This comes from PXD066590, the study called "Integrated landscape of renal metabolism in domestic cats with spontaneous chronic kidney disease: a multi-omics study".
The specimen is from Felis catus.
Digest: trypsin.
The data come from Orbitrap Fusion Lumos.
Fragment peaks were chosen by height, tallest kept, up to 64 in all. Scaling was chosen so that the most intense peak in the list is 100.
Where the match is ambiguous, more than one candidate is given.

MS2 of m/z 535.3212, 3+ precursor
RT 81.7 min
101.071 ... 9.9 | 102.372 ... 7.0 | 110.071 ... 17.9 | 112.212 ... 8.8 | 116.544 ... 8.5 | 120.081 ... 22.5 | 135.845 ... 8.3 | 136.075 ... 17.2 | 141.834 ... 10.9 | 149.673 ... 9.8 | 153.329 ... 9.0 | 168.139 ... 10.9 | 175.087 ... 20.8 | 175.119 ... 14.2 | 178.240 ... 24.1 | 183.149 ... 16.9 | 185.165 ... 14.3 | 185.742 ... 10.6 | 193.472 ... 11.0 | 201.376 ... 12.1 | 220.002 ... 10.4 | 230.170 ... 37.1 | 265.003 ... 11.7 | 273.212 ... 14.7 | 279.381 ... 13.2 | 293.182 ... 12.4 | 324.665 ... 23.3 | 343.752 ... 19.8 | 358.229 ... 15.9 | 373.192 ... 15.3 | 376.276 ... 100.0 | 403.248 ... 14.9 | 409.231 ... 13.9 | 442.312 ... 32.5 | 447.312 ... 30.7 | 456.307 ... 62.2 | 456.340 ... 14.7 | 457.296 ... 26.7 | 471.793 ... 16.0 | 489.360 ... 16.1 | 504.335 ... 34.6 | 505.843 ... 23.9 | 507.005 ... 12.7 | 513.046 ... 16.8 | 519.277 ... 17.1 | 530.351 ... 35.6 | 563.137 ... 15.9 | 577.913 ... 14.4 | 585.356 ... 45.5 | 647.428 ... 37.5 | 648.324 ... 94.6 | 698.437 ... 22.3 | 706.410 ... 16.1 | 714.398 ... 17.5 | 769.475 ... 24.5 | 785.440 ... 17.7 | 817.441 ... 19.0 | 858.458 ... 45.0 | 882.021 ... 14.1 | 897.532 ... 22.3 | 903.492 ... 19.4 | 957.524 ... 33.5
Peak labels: 376.276 is y1; 648.324 is b4; 858.458 is b6; 647.428 is y4; 230.170 is tag ion; 957.524 is b7; 447.312 is y2; 519.277 is b3; 273.212 is a1
Suggested sequence: [+229.1629]-AAM[+15.9949]EPIVISAK[+229.1629] (confidence 99%)
Mods: a TMT 6/10/11-plex tag on the N-terminus, oxidation on M3 and a TMT 6/10/11-plex tag on K11
Molecular formula: C66[13C]8H128N14[15N]2O20S
Calculated mass: 1602.9421 Da
Precursor mass error: -0.2 ppm
Share of listed intensity explained: 30%
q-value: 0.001
Species: Felis catus
Neutral mass: 1602.942 Da
Residues the ladder does not order: A1-M3, P5-I6, I8-S9